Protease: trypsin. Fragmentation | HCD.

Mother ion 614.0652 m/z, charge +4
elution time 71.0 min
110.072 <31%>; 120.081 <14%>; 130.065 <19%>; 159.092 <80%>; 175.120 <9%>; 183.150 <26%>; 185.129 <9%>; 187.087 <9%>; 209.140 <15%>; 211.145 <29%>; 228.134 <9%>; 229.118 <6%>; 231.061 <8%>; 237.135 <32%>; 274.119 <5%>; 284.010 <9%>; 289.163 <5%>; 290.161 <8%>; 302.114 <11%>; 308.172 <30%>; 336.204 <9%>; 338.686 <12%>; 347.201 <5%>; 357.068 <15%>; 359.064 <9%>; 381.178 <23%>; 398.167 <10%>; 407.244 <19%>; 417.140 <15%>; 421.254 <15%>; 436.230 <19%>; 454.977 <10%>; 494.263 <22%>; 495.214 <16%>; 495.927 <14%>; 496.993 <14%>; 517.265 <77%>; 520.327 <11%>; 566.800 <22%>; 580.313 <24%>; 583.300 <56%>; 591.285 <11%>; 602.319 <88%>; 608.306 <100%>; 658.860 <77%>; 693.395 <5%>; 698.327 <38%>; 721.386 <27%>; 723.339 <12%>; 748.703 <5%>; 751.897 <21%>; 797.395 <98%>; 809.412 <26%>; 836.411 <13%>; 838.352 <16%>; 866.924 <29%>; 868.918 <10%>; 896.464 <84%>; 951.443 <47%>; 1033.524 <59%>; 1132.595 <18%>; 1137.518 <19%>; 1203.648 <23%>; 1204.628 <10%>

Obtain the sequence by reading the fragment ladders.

The 4+ precursor ion, m/z 614.0652, has neutral mass 2452.232 Da.

y ions read from the C-terminal end; the starting point is water plus a proton (19.018):
y1 175.120: +156.102 = R
y2 289.163: +114.043 = N
y3 436.230: +147.067 = F
y4 583.300: +147.070 = F
y5 698.327: +115.027 = D
y6 797.395: +99.068 = V
y7 896.464: +99.069 = V
y8 1033.524: +137.060 = H
y9 1132.595: +99.071 = V
Taking the last y ion from MH+ leaves 1320.64 = a stretch of undetermined residues

b series, N-terminal residue first, counted from a proton (1.007):
b2 211.145: +210.138 = possibly L/I + P (order not shown)
b? 494.263: +283.118 = possibly P + W (order not shown)
b? 608.306: +114.043 = N
b? 721.386: +113.080 = L/I
b? 836.411: +115.025 = D
b? 951.443: +115.032 = D
b? 1137.518: +186.075 = W

Given the precursor mass, the b ion at 1137.518 and the y ion at 1132.595 break bonds that are 184.13 apart: possibly A + L/I (order not shown)

What the steps support is <210.138><283.118>NLDDW<184.13>VHVVDFFNR; they leave the rest open. L = Leu or Ile.

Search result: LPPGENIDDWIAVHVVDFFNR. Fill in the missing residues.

LP accounts for the 210.138 gap (calc. 210.137).
PGE accounts for the 283.118 gap (calc. 283.117).
IA accounts for the 184.13 gap (calc. 184.121).
Total: 2452.218 Da calculated, 2452.232 Da from the precursor.

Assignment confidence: 95%
Fragment assignments:
175.120 y1 +R
289.163 y2 +N
436.230 y3 +F
583.300 y4 +F
698.327 y5 +D
797.395 y6 +V
896.464 y7 +V
1033.524 y8 +H
517.265 y8 2+
1132.595 y9 +V
566.800 y9 2+
602.319 y10 2+ +A
658.860 y11 2+ +I
751.897 y12 2+ +W
809.412 y13 2+ +D
866.924 y14 2+ +D
211.145 b2 +LP
494.263 b5 +PGE
608.306 b6 +N
721.386 b7 +I
836.411 b8 +D
951.443 b9 +D
1137.518 b10 +W
591.285 b6-NH3
183.150 a2
580.313 a6
693.395 a7
185.129 int IA
209.140 int VH-CO
228.134 int NI
229.118 int ID
231.061 int DD
237.135 int VH
274.119 int DW-CO
302.114 int DW
308.172 int AVH
336.204 int VHV
381.178 int PPGE
398.167 int PGEN
407.244 int AVHV
417.140 int DDW
421.254 int IAVH
110.072 Imm-H
120.081 Imm-F
159.092 Imm-W